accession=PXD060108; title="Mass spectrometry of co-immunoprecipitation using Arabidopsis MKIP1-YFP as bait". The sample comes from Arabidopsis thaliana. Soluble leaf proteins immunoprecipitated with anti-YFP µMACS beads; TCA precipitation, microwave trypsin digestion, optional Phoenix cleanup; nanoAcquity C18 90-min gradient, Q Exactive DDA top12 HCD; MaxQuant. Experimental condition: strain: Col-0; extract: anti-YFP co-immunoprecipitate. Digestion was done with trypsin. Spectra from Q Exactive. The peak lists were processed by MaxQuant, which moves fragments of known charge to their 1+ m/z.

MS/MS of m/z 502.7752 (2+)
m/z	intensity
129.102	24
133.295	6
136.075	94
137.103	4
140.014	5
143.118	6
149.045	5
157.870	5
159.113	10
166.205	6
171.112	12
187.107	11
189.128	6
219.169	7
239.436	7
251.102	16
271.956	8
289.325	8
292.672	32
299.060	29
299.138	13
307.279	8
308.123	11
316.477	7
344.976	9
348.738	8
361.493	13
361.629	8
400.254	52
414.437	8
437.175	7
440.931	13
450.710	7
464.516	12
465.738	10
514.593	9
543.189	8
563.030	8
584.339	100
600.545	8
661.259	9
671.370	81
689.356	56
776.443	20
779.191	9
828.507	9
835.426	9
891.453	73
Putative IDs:
1. LGYSPSPVGK (confident)
Mods: none | Monoisotopic mass: 1003.5338 Da | Precursor mass error: +2.0 ppm | Intensity explained: 58% | Bonds covered: 5 of 9 | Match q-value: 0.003 | Order not shown by the fragments: P5-S6, P7-K10
Fragment matches:
129.102	y1-H2O
136.075	immonium Y
143.118	a2
171.112	b2
187.107	y2-NH3
251.102	internal YS
292.672	y6++
308.123	internal GYS
400.254	y4
584.339	y6
671.370	y7
891.453	y9